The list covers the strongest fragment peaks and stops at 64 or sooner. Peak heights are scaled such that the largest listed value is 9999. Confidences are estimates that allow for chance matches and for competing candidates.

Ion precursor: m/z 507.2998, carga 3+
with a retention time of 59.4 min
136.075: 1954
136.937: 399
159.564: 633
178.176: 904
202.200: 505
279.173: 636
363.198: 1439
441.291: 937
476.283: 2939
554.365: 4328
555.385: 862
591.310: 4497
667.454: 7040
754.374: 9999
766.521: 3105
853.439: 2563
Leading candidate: KALGAILVYDITSR, probability 0.90
Mods: none
Chemical formula: C69H118N18O20
Monoisotopic mass: 1518.8770 Da
Precursor error: +0.4 ppm
Cleavages seen: 6 of 13
Protein: Rab-related protein 4 (Rab18, O18337)
Ions assigned: 136.075 -> Imm-Y | 363.198 -> y3 | 476.283 -> y4 | 554.365 -> b6 | 591.310 -> y5 | 667.454 -> b7 | 754.374 -> y6 | 766.521 -> b8 | 853.439 -> y7

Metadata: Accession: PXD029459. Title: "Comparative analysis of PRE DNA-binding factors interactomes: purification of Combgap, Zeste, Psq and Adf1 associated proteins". The specimen is from Drosophila melanogaster. Conditions of this sample: strain: S2 cells; material: nuclear extract; extract: immunoprecipitation eluate. The peptides result from digestion with trypsin. Acquisition was done on Orbitrap Fusion Lumos.